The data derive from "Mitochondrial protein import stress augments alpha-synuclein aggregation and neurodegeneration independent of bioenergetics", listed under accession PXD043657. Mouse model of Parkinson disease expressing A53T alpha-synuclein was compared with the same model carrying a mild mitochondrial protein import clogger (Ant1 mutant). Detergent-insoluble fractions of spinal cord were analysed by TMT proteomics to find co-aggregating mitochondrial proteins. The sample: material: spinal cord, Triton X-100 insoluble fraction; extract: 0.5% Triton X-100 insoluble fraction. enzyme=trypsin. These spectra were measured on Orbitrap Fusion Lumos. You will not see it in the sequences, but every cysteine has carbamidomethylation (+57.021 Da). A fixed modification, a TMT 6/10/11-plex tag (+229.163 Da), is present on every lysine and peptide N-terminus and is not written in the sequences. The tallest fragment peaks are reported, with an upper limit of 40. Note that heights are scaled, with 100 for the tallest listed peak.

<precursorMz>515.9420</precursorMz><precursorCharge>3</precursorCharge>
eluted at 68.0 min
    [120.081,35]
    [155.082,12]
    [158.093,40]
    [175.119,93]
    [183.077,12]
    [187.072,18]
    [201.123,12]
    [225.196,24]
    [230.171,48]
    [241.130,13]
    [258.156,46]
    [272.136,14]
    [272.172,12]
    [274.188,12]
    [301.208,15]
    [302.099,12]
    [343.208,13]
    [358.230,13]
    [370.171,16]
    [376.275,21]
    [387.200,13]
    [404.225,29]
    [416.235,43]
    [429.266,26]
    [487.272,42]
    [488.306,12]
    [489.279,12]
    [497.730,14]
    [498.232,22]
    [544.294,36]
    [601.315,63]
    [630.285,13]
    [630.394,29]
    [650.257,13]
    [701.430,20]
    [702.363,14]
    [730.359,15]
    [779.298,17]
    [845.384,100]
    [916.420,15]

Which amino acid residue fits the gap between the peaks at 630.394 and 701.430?
The two peaks differ by 71.036; this matches alanine (A), residue mass 71.037.

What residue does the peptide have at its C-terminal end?
Arginine [R].

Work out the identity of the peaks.
y1 +R at 175.119, y3 +QT at 404.225, y5 +IL at 630.394, y6 +A at 701.430, b1 +A at 301.208, b2 +D at 416.235, b3 +A at 487.272, b4 +G at 544.294, b5 +G at 601.315, b6 +E at 730.359, b7 +D at 845.384, b8 +A at 916.420, y1-NH3 at 158.093, y2-H2O at 258.156, y3-NH3 at 387.200, a6 at 702.363, internal-DA at 187.072, internal-GED at 302.099, tag ion at 230.171

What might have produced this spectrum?
ADAGGEDAILQTR
Reliability: very high

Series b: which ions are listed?
b1, b2, b3, b4, b5, b6, b7 and b8.

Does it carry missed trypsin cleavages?
No, none.

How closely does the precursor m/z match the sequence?
Theoretical m/z 515.9405; mass error +2.9 ppm.

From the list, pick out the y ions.
y1, y3, y5 and y6.